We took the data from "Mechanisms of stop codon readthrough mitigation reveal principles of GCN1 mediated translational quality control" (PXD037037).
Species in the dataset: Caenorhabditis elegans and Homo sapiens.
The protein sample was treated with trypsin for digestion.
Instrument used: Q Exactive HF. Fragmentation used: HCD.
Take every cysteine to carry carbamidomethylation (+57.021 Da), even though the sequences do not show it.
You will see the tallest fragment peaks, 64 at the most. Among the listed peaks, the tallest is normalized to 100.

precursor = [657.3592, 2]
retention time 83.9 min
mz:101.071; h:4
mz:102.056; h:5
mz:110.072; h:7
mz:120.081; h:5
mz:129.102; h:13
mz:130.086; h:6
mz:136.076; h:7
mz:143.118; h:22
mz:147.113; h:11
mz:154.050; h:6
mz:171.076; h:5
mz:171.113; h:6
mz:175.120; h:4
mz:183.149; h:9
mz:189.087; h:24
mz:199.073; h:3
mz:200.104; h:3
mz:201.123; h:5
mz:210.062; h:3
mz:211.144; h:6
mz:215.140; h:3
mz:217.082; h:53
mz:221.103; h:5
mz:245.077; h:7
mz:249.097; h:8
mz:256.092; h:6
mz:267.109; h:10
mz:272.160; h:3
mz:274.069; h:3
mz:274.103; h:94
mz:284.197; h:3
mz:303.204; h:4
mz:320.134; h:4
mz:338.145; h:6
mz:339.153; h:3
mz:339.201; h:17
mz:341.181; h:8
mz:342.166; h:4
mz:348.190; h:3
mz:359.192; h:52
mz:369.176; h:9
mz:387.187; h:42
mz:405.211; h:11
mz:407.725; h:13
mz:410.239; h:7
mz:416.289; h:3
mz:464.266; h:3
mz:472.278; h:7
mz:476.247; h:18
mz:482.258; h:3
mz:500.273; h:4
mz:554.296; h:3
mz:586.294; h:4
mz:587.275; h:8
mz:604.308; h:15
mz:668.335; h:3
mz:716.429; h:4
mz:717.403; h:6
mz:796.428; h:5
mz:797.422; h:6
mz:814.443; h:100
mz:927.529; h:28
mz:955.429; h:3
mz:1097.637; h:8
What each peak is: 147.113 [y1+ +K]; 348.190 [y3+ +SN]; 405.211 [y4+ +G]; 476.247 [y5+ +A]; 604.308 [y6+ +Q]; 814.443 [y8+ +PI]; 407.725 [y8++]; 927.529 [y9+ +I]; 464.266 [y9++]; 1097.637 [y11+ +GI]; 217.082 [b2+ +SE]; 274.103 [b3+ +G]; 387.187 [b4+ +I]; 500.273 [b5+ +I]; 129.102 [y1-H2O+]; 130.086 [y1-NH3+]; 586.294 [y6-H2O+]; 587.275 [y6-NH3+]; 796.428 [y8-H2O+]; 797.422 [y8-NH3+]; 199.073 [b2-H2O+]; 256.092 [b3-H2O+]; 369.176 [b4-H2O+]; 482.258 [b5-H2O+]; 189.087 [a2+]; 359.192 [a4+]; 472.278 [a5+]; 143.118 [internal-GI-CO]; 171.113 [internal-GI]; 183.149 [internal-IP-CO]; 200.104 [internal-QA]; 211.144 [internal-IP]; 284.197 [internal-GII]; 339.201 [internal-PIQ]; 410.239 [internal-PIQA]; 554.296 [internal-PIQAGS]; 101.071 [immonium Q]; 102.056 [immonium E]
Interpretation: SEGIIPIQAGSNK
Assignment confidence: confident
Modifications: none | Mass error: +3.9 ppm | Intensity explained: 83% | From protein: Calponin-like protein OV9M (clik-1, Q23050) | Residues whose order the peaks leave open: S1-E2, P6-I7, S11-N12